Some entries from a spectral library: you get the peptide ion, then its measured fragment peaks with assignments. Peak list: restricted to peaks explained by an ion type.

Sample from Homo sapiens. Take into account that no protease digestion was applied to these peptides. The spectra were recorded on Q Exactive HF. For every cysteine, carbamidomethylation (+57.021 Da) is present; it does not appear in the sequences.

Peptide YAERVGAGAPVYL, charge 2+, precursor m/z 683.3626
102.056 19 imm E
132.102 30 y1
136.076 682 imm Y
169.097 32 int AP
169.134 139 int PV-CO
186.088 23 int GAG
197.129 151 int PV
295.166 443 y2
360.192 65 int PVY
477.743 37 b10-H2O(2+)
491.287 151 y4
520.253 19 b4
676.341 20 b6
747.384 31 b7
804.401 57 b8
847.443 276 a9
875.438 953 b9
944.494 48 a10
972.494 246 b10
1043.565 520 a11
1071.559 999 b11
1234.615 82 b12
Match probability: 0.99